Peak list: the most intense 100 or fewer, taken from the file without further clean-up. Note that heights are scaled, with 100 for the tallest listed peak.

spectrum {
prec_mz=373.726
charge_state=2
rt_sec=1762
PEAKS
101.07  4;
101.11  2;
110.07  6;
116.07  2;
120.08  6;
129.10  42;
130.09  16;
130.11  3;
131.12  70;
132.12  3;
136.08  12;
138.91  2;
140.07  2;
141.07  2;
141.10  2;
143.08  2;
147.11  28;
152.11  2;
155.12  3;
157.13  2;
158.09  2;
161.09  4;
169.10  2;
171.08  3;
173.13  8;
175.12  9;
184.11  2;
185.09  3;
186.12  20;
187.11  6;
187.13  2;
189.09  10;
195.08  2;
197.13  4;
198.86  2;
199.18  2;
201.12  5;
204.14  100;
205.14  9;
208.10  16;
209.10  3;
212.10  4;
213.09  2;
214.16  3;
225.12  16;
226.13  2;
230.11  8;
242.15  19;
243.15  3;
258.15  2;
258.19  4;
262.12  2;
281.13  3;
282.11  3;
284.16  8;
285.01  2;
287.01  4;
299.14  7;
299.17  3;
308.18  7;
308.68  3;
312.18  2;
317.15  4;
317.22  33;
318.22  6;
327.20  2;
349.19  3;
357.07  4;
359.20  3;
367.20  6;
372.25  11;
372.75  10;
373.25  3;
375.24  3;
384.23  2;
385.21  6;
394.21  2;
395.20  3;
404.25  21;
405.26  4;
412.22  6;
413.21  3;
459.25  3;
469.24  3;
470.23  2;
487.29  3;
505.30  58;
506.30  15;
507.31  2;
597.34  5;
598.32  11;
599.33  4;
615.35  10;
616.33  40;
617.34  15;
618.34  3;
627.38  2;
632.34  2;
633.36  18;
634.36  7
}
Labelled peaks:
- 101.07: Imm-Q
- 101.11: Imm-K
- 129.10: y(1)-18
- 130.09: y(1)-17
- 130.11: y(1)-18 isotope
- 147.11: y(1)
- 161.09: int. TS-28
- 171.08: int. TS-18
- 173.13: int. SI-28
- 186.12: y(2)-18
- 187.11: y(2)-17
- 187.13: y(2)-18 isotope
- 189.09: int. TS
- 201.12: int. SI
- 204.14: y(2)
- 205.14: y(2) isotope
- 212.10: int. QT-18
- 214.16: a(2)
- 225.12: b(2)-17
- 226.13: b(2)-17 isotope
- 230.11: int. QT
- 242.15: b(2)
- 243.15: b(2) isotope
- 258.15: int. SIG
- 299.14: int. QTS-18
- 308.18: y(6)-18^2+
- 308.68: y(6)-18^2+ isotope
- 317.15: int. QTS
- 317.22: y(3)
- 318.22: y(3) isotope
- 359.20: int. TSIG
- 404.25: y(4)
- 405.26: y(4) isotope
- 412.22: b(4)-18
- 413.21: b(4)-17
- 487.29: y(5)-18
- 505.30: y(5)
- 506.30: y(5) isotope
- 507.31: y(5) 2nd isotope
- 615.35: y(6)-18
- 616.33: y(6)-17
- 617.34: y(6)-17 isotope
- 618.34: y(6)-17 2nd isotope
- 633.36: y(6)
- 634.36: y(6) isotope
Ranking:
#1 LQTSIGK	99%
Theoretical neutral mass: 745.4334 Da
Share of listed intensity explained: 68%
Backbone bonds with an ion: 6 of 6
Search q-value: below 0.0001
From protein: ATP synthase subunit 5, mitochondrial (ATP5, Q5A7P7)
Residues: 147-153
Protein's organism: Candida albicans
Observed mass: 745.437 Da
Order not shown by the fragments: none

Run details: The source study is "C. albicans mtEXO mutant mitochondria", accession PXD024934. The sample was prepared from Candida albicans. Sample details: material: isolated mitochondria; extract: FASP trypsin digest. Digestion was done with trypsin. Spectra were recorded on LTQ Orbitrap Elite using HCD fragmentation.